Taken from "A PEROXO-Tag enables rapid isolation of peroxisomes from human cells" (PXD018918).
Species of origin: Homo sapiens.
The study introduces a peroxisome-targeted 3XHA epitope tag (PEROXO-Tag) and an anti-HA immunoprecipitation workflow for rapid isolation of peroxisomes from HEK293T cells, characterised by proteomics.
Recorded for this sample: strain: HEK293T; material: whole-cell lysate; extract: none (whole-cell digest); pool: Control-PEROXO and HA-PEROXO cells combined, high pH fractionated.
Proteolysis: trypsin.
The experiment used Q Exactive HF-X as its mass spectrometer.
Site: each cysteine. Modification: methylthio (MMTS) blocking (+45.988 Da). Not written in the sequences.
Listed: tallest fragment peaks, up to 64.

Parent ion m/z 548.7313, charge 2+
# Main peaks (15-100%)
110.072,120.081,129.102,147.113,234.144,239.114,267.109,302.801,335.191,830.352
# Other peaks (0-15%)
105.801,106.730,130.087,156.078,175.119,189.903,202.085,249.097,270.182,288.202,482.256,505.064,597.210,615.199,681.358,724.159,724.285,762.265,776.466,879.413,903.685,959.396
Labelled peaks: [(147.113, "y1"), (234.144, "y2"), (335.191, "y3"), (482.256, "y4"), (681.358, "y7"), (830.352, "y8"), (959.396, "y9"), (267.109, "b2"), (615.199, "b6"), (762.265, "b7"), (129.102, "y1-H2O"), (130.087, "y1-NH3"), (249.097, "b2-H2O"), (239.114, "a2"), (110.072, "H immonium"), (120.081, "F immonium")]
Candidates:
  HECGAAFTSK (confidence 0.99)
Chemical formula: C45H69N13O15S2; Error: +0.3 ppm; Intensity explained: 71%; Backbone bonds with an ion: 7 of 9; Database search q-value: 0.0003; Precursor neutral mass: 1095.448 Da; Order not fixed by the main ion series: G4-A6